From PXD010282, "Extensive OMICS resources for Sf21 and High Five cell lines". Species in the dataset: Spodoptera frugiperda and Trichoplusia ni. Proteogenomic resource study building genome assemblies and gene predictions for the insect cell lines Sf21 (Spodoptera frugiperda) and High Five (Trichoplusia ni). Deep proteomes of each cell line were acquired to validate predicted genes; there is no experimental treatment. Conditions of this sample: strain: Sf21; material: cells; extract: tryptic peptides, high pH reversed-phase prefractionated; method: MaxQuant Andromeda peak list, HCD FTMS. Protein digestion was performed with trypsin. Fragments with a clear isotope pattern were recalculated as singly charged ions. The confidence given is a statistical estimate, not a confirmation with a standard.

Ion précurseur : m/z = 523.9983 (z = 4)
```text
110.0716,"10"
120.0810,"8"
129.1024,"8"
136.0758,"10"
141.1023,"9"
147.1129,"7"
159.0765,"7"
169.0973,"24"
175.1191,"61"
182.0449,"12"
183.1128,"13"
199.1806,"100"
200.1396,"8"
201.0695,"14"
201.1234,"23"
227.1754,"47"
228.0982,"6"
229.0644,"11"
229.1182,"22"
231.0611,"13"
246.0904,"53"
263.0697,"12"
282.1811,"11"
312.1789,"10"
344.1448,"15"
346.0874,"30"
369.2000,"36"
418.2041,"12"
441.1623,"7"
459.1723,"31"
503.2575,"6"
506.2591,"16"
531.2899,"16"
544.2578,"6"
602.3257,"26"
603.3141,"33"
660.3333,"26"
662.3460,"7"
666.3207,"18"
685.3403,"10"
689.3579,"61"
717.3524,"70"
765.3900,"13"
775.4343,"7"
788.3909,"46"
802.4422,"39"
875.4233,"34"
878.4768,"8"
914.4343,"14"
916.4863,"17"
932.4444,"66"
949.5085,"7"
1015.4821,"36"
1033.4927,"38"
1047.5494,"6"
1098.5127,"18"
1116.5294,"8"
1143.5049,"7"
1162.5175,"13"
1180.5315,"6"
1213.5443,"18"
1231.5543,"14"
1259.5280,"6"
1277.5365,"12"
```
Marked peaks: 110.07 imm. H; 159.08 int. TG; 175.12 y1+; 199.18 a2+; 201.12 int. LD-CO; 227.18 b2+; 229.12 int. LD; 231.06 int. DD; 263.07 int. DM(ox); 312.18 y2+; 344.14 int. LDD; 346.09 int. DDD; 369.20 y3+; 459.17 int. LDDD; 506.26 y4+; 603.31 y5+; 660.33 y6+; 685.34 b6+; 717.35 y7+; 788.39 y8+; 875.42 y9+; 914.43 y10-H2O+; 932.44 y10+; 1015.48 y11-H2O+; 1033.49 y11+; 1116.53 y12-CH4SO+; 1162.52 y12-H2O+; 1180.53 y12+; 1231.55 y13-CH4SO+; 1277.54 y13-H2O+
Candidate peptides: {"LLLDDDIDM(ox)TGSAGGPHGHR": "99%"}
PTMs: oxidation on M9 | Molecular formula: C86H137N27O32S | Mass error: -0.1 ppm | Intensity explained: 63% | Source protein: Nuclear RNA export factor 1 (LOC118267405, A0A2H1V3Z6) | Organism: Spodoptera frugiperda | Observed mass: 2091.964 Da | Order not fixed by the main ion series: L3-D6, I7-D8